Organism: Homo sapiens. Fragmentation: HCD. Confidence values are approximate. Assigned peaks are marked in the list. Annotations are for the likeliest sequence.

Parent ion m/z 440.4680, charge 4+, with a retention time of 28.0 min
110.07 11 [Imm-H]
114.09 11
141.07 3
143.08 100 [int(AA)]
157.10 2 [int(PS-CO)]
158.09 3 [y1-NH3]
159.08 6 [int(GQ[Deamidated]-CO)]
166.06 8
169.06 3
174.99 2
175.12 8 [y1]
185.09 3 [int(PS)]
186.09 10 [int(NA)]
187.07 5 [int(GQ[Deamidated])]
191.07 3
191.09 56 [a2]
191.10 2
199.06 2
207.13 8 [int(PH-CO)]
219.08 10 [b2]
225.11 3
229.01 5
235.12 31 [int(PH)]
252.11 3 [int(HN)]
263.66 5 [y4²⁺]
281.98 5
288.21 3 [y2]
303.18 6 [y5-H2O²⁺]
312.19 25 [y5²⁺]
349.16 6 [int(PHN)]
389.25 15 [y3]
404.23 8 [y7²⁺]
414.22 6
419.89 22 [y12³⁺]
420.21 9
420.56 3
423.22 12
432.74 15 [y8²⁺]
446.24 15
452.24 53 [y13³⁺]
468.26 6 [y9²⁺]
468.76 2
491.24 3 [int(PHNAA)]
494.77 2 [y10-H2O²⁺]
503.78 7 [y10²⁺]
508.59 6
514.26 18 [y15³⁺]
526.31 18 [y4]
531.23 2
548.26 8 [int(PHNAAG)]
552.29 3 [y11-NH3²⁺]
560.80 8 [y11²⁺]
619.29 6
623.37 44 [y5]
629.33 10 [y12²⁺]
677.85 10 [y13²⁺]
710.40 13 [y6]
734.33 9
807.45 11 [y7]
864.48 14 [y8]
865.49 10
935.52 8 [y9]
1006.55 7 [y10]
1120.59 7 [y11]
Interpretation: SMGQ[Deamidated]PHNAAGPSPHTLR (confidence 98%)
PTMs: deamidation on Q4
Formula: C73H115N25O24S
Theoretical neutral mass: 1757.8268 Da
Mass error: +9.2 ppm
Source protein: Rho GTPase-activating protein 17 (ARHGAP17, Q68EM7)
Location: 614-630
Observed mass: 1757.843 Da